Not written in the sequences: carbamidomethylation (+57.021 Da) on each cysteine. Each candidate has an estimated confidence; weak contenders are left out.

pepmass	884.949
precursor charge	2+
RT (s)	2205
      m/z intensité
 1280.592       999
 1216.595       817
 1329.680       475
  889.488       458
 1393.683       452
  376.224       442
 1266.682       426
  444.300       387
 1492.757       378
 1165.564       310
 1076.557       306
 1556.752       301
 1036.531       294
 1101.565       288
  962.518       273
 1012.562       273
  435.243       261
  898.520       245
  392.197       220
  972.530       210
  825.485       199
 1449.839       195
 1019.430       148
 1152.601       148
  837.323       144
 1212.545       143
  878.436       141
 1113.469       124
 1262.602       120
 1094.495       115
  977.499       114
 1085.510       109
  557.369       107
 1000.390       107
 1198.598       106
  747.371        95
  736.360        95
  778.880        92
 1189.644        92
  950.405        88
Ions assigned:
- y5, 557.369
- y9, 889.488
- y10, 1036.531
- y11, 1165.564
- y12, 1280.592
- y13, 1393.683
- y14, 1556.752
- y14 2+, 778.880
- b3, 376.224
- b11, 1212.545
- y9-CH4SO, 825.485
- y10-CH4SO, 972.530
- y11-CH4SO, 1101.565
- y12-CH4SO, 1216.595
- y12-H2O, 1262.602
- y13-CH4SO, 1329.680
- y14-CH4SO, 1492.757
Best candidate: LVYLDEM(+15.99)GGM(+15.99)AISIPK
Confidence in the match: probable, 90%
Chemical formula: C78H129N17O25S2
Explained intensity: 59%
Protein: NAD(P)H-quinone oxidoreductase chain 4, chloroplastic (ndhD, P26288)
Position in protein: 358-373
Species: Arabidopsis thaliana
Precursor neutral mass: 1767.883 Da
Order taken from the database: L1-V2, G8-A11, I12-K16

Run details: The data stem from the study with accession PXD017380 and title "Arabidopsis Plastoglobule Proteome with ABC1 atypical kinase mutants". Sample origin: Arabidopsis thaliana. Sample conditions: strain: Col-0; time: 2.5 weeks growth; medium: soil, 16 hour photoperiod. Digestion enzyme: trypsin. These spectra were measured on Q Exactive.